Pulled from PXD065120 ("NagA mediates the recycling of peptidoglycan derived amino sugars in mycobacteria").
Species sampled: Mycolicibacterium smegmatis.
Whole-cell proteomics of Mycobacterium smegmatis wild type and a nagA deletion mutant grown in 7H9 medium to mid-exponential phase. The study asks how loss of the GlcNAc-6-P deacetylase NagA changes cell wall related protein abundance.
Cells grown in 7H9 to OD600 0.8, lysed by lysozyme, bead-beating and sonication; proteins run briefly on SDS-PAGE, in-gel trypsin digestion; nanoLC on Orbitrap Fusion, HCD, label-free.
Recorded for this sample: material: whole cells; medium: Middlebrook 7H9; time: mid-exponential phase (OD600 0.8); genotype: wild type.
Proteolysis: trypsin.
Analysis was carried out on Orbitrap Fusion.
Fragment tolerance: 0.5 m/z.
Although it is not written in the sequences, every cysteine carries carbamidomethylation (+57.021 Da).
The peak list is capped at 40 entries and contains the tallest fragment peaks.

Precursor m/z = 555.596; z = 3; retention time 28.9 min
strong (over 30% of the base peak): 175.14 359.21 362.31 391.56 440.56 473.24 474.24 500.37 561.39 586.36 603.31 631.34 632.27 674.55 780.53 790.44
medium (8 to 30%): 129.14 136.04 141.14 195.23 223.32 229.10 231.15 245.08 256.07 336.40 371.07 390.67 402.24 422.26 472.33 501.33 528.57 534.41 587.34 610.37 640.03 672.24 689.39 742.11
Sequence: RVDEMPM(ox)TQSDIAR (98%)
Modifications: oxidation on M7
Elemental formula: C66H113N21O25S2
Monoisotopic mass: 1663.7658 Da
Intensity explained: 38%
Observed mass: 1663.766 Da
Order not shown by the fragments: R1-V2, P6-M7, S10-D11, I12-A13
Assignments:
m/z 175.14: y1
m/z 256.07: b2
m/z 359.21: y3
m/z 371.07: b3
m/z 472.33: a4
m/z 500.37: b4
m/z 501.33: b4 isotope
m/z 561.39: y5
m/z 631.34: b5
m/z 632.27: b5 isotope
m/z 689.39: y6
m/z 790.44: y7